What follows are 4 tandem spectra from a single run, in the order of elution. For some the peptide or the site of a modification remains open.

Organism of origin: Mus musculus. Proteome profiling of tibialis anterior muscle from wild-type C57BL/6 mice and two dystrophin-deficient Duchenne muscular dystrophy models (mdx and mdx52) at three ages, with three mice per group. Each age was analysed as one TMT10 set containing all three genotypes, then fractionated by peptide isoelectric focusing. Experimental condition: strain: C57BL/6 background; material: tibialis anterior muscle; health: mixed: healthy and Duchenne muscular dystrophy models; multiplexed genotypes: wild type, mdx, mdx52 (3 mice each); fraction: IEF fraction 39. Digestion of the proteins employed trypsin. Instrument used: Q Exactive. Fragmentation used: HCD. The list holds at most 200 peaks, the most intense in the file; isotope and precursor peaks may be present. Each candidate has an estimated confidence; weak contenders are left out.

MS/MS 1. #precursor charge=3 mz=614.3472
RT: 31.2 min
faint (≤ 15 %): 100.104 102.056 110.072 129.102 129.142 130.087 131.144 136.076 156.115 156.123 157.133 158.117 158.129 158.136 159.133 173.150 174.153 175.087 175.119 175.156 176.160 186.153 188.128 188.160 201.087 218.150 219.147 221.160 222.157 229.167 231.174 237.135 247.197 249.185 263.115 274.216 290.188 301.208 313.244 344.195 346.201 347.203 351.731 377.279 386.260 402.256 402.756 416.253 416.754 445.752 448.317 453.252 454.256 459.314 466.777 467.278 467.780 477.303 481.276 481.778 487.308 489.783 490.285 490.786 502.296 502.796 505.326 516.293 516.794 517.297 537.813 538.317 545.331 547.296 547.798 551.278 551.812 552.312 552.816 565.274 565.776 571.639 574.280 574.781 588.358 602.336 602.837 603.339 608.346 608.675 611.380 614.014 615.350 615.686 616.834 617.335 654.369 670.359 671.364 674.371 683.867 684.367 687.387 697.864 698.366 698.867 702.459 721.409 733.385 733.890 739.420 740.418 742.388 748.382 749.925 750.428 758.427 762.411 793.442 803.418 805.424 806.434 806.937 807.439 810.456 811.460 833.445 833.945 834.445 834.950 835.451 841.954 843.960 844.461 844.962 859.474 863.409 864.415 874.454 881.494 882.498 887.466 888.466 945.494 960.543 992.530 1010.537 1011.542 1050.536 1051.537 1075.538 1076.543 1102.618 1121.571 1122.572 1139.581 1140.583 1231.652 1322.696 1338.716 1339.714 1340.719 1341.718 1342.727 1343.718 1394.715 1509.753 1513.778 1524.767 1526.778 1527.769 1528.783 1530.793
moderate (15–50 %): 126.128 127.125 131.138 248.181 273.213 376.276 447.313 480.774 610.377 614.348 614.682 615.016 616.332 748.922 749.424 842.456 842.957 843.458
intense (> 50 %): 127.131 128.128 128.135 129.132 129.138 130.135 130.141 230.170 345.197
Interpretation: (+229.16)-N(+0.98)K(+229.16)EEAAEYAK(+229.16) (confidence 0.99)
Mods: a TMT 6/10/11-plex tag on the N-terminus, deamidation on N1, a TMT 6/10/11-plex tag on K2 and a TMT 6/10/11-plex tag on K10
Calculated monoisotopic mass: 1840.0187 Da
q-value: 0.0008
Interpreted peaks:
mz,ion
102.056,imm. E
126.128,reporter
127.125,reporter
127.131,reporter
128.128,reporter
128.135,reporter
129.132,reporter
129.138,reporter
129.142,reporter
130.135,reporter
130.141,reporter
131.138,reporter
131.144,reporter
136.076,imm. Y
201.087,int. EA
230.170,intact tag
231.174,intact tag isotope
345.197,b1
346.201,b1 isotope
347.203,b1 2nd isotope
351.731,b2 2+
376.276,y1
377.279,y1 isotope
416.253,b3 2+
416.754,b3 2+ isotope
447.313,y2
448.317,y2 isotope
459.314,int. K(+229.16)E-CO
480.774,b4 2+
481.276,b4 2+ isotope
481.778,b4 2+ 2nd isotope
487.308,int. K(+229.16)E
516.293,b5 2+
516.794,b5 2+ isotope
517.297,b5 2+ 2nd isotope
551.812,b6 2+
552.312,b6 2+ isotope
552.816,b6 2+ 2nd isotope
608.346,p-H2O 3+
608.675,p-NH3 3+
610.377,y3
611.380,y3 isotope
614.348,p 3+
614.682,p 3+ isotope
615.016,p 3+ 2nd isotope
615.350,p 3+ 3rd isotope
616.332,b7 2+
616.834,b7 2+ isotope
617.335,b7 2+ 2nd isotope
687.387,int. K(+229.16)EEA
697.864,b8 2+
698.366,b8 2+ isotope
698.867,b8 2+ 2nd isotope
702.459,b2
721.409,y4-H2O
733.385,b9 2+
733.890,b9 2+ isotope
739.420,y4
740.418,y4 isotope
748.922,y9 2+
749.424,y9 2+ isotope
749.925,y9 2+ 2nd isotope
750.428,y9 2+ 3rd isotope
810.456,y5
811.460,y5 isotope
881.494,y6
882.498,y6 isotope
960.543,b4
992.530,y7-H2O
1010.537,y7
1011.542,y7 isotope
1102.618,b6
1121.571,y8-H2O
1122.572,y8-H2O isotope
1139.581,y8
1140.583,y8 isotope
1231.652,b7
1394.715,b8

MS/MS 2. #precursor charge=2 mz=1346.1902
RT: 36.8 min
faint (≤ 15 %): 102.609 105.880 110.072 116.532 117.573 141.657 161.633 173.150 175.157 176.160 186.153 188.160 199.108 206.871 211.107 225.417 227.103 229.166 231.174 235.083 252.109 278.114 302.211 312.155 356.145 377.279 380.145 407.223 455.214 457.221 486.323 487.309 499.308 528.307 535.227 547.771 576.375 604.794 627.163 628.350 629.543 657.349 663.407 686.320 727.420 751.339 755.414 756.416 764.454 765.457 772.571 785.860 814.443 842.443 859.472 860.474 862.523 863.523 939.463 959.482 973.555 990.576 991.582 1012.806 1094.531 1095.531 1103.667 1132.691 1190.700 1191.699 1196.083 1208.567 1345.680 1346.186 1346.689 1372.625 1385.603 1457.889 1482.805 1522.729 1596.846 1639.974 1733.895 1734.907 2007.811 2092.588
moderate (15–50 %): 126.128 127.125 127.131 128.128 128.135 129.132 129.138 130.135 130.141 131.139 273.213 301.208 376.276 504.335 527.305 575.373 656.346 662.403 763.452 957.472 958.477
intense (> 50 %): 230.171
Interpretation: (+229.16)-APEEVSDHNYESIQVTSAQK(+229.16) picked at isotope +1 (confidence 0.99)
Mods: a TMT 6/10/11-plex tag on the N-terminus and a TMT 6/10/11-plex tag on K20
Calculated monoisotopic mass: 2689.3601 Da
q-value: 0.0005
Interpreted peaks:
mz,ion
110.072,imm. H
126.128,reporter
127.125,reporter
127.131,reporter
128.128,reporter
128.135,reporter
129.132,reporter
129.138,reporter
130.135,reporter
130.141,reporter
131.139,reporter
199.108,int. PE-CO
227.103,int. PE
230.171,intact tag
231.174,intact tag isotope
252.109,int. HN
273.213,a1
278.114,int. NY
301.208,b1
302.211,b1 isotope
356.145,int. PEE
376.276,y1
377.279,y1 isotope
380.145,int. YES
455.214,int. PEEV
486.323,y2-H2O
487.309,y2-NH3
499.308,a3
504.335,y2
527.305,b3
528.307,b3 isotope
575.373,y3
576.375,y3 isotope
628.350,a4
656.346,b4
657.349,b4 isotope
662.403,y4
663.407,y4 isotope
686.320,b10 2+
727.420,a5
755.414,b5
756.416,b5 isotope
763.452,y5
764.454,y5 isotope
765.457,y5 2nd isotope
842.443,b6
862.523,y6
863.523,y6 isotope
939.463,b7-H2O
957.472,b7
958.477,b7 isotope
959.482,b7 2nd isotope
973.555,y7-NH3
990.576,y7
991.582,y7 isotope
1094.531,b8
1095.531,b8 isotope
1103.667,y8
1190.700,y9
1191.699,y9 isotope
1208.567,b9
1345.680,p 2+
1346.186,p 2+ isotope
1346.689,p 2+ 2nd isotope
1482.805,y11
1596.846,y12
1733.895,y13
1734.907,y13 isotope

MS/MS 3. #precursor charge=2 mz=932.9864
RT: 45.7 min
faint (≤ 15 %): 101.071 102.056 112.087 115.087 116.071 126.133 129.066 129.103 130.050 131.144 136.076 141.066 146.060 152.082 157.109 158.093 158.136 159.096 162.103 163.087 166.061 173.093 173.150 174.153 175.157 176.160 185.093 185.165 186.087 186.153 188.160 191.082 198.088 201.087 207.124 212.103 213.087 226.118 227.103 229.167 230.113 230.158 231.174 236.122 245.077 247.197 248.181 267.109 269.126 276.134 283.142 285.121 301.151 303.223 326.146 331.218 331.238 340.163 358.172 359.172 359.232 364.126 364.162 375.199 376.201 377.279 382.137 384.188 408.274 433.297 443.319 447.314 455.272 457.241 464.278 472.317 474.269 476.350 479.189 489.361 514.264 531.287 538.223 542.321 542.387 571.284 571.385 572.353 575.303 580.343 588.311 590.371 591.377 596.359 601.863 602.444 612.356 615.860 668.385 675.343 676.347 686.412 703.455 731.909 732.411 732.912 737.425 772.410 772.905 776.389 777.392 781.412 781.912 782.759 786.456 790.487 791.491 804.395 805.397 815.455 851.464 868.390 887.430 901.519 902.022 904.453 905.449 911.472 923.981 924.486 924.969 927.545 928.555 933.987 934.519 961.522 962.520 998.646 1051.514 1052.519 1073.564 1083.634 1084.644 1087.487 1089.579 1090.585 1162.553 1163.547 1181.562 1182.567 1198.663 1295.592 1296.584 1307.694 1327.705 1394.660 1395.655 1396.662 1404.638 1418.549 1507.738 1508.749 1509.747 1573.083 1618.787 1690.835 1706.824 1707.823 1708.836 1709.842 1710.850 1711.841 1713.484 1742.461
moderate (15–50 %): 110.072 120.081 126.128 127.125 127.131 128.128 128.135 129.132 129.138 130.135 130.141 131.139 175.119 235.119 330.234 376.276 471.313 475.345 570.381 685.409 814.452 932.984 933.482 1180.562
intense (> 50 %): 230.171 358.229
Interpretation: (+229.16)-QLVDEFQTSGGVGE(+14.02)R (confidence 0.90)
Mods: a TMT 6/10/11-plex tag on the N-terminus and methylation on E14
Calculated monoisotopic mass: 1863.9529 Da
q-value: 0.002
Interpreted peaks:
mz,ion
101.071,imm. Q
102.056,imm. E
112.087,imm. R-NH3
120.081,imm. F
126.128,reporter
126.133,reporter
127.125,reporter
127.131,reporter
128.128,reporter
128.135,reporter
129.132,reporter
129.138,reporter
130.135,reporter
130.141,reporter
131.139,reporter
131.144,reporter
157.109,y1-H2O
158.093,y1-NH3
159.096,y1-NH3 isotope
173.093,int. GE(+14.02)-CO
175.119,y1
201.087,int. GE(+14.02)
212.103,int. QT-H2O
230.113,int. QT
230.171,intact tag
231.174,intact tag isotope
245.077,int. DE
276.134,int. FQ
301.151,y2-NH3
330.234,a1
331.238,a1 isotope
358.172,y3-NH3
358.229,b1
359.172,y3-NH3 isotope
359.232,b1 isotope
375.199,y3
376.201,y3 isotope
443.319,a2
457.241,y4-NH3
471.313,b2
472.317,b2 isotope
474.269,y4
514.264,y5-NH3
531.287,y5
542.387,a3
570.381,b3
571.284,y6-NH3
571.385,b3 isotope
588.311,y6
668.385,b4-NH3
675.343,y7
676.347,y7 isotope
685.409,b4
686.412,b4 isotope
776.389,y8
777.392,y8 isotope
786.456,a5
814.452,b5
815.455,b5 isotope
887.430,y9-NH3
904.453,y9
905.449,y9 isotope
923.981,p-H2O 2+
924.486,p-H2O 2+ isotope
932.984,p 2+
933.482,p 2+ isotope
933.987,p 2+ 2nd isotope
961.522,b6
962.520,b6 isotope
1051.514,y10
1052.519,y10 isotope
1089.579,b7
1090.585,b7 isotope
1162.553,y11-H2O
1163.547,y11-H2O isotope
1180.562,y11
1181.562,y11 isotope
1182.567,y11 2nd isotope
1295.592,y12
1296.584,y12 isotope
1394.660,y13
1395.655,y13 isotope
1396.662,y13 2nd isotope
1507.738,y14
1508.749,y14 isotope
1509.747,y14 2nd isotope

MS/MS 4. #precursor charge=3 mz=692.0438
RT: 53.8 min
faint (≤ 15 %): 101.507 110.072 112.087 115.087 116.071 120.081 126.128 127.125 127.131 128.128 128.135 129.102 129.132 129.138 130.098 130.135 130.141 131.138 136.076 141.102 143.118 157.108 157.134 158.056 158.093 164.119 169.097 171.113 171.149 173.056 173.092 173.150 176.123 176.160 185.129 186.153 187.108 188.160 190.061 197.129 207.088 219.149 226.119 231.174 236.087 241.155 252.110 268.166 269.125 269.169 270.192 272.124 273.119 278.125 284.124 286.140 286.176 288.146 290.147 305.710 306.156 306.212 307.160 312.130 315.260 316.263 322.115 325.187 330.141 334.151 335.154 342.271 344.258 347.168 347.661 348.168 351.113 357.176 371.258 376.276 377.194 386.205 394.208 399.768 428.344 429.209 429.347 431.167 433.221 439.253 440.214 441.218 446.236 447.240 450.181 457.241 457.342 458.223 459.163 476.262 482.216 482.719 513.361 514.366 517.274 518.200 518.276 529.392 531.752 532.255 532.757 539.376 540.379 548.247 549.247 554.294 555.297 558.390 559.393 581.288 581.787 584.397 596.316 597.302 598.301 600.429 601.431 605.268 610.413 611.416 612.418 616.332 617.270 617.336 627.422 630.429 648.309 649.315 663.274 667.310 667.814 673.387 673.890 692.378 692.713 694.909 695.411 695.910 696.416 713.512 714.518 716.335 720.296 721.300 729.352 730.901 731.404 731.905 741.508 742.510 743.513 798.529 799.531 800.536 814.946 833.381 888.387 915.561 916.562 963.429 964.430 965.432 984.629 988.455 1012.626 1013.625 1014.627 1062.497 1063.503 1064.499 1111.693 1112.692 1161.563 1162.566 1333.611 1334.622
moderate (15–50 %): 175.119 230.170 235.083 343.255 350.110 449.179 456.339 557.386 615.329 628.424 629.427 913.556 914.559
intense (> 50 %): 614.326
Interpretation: (+229.16)-LITAIGDVVN(-17.03)HDPAVGDR (confidence 0.75)
Interpreted peaks:
mz,ion
110.072,imm. H
112.087,imm. R-NH3
126.128,reporter
127.125,reporter
127.131,reporter
128.128,reporter
128.135,reporter
129.132,reporter
129.138,reporter
130.135,reporter
130.141,reporter
131.138,reporter
141.102,int. PA-CO
143.118,int. IG-CO
157.108,y1-H2O
157.134,int. AI-CO
158.093,y1-NH3
169.097,int. PA
171.113,int. IG
173.056,int. GD
173.092,int. TA
175.119,y1
176.123,y1 isotope
185.129,int. AI
207.088,int. N(-17.03)H-CO
230.170,intact tag
231.174,intact tag isotope
235.083,int. N(-17.03)H
236.087,int. N(-17.03)H isotope
268.166,int. PAV
269.169,int. PAV isotope
272.124,int. GDV
273.119,y2-NH3
284.124,int. DPA
286.140,int. IGD
286.176,int. ITA
290.147,y2
315.260,a1
316.263,a1 isotope
325.187,int. PAVG
330.141,y3-NH3
334.151,int. VN(-17.03)H
335.154,int. VN(-17.03)H isotope
343.255,b1
344.258,b1 isotope
347.168,y3
348.168,y3 isotope
350.110,int. N(-17.03)HD
351.113,int. N(-17.03)HD isotope
357.176,int. AIGD
428.344,a2
429.209,y4-NH3
429.347,a2 isotope
433.221,int. VVN(-17.03)H
440.214,int. PAVGD
441.218,int. PAVGD isotope
446.236,y4
447.240,y4 isotope
449.179,int. VN(-17.03)HD
450.181,int. VN(-17.03)HD isotope
456.339,b2
457.342,b2 isotope
482.216,y9 2+
482.719,y9 2+ isotope
517.274,y5
518.276,y5 isotope
529.392,a3
531.752,y10 2+
532.255,y10 2+ isotope
532.757,y10 2+ 2nd isotope
539.376,b3-H2O
540.379,b3-H2O isotope
557.386,b3
558.390,b3 isotope
559.393,b3 2nd isotope
581.288,y11 2+
581.787,y11 2+ isotope
596.316,y6-H2O
597.302,y6-NH3
598.301,y6-NH3 isotope
600.429,a4
601.431,a4 isotope
610.413,b4-H2O
611.416,b4-H2O isotope
612.418,b4-H2O 2nd isotope
614.326,y6
615.329,y6 isotope
616.332,y6 2nd isotope
617.336,y6 3rd isotope
628.424,b4
629.427,b4 isotope
630.429,b4 2nd isotope
667.310,y13 2+
667.814,y13 2+ isotope
673.387,b11 2+
673.890,b11 2+ isotope
713.512,a5
714.518,a5 isotope
729.352,y7
730.901,b12 2+
731.404,b12 2+ isotope
731.905,b12 2+ 2nd isotope
741.508,b5
742.510,b5 isotope
743.513,b5 2nd isotope
798.529,b6
799.531,b6 isotope
800.536,b6 2nd isotope
814.946,b14 2+
913.556,b7
914.559,b7 isotope
915.561,b7 2nd isotope
916.562,b7 3rd isotope
963.429,y9
964.430,y9 isotope
965.432,y9 2nd isotope
984.629,a8
1012.626,b8
1013.625,b8 isotope
1014.627,b8 2nd isotope
1062.497,y10
1063.503,y10 isotope
1064.499,y10 2nd isotope
1111.693,b9
1112.692,b9 isotope
1161.563,y11
1162.566,y11 isotope
1333.611,y13
1334.622,y13 isotope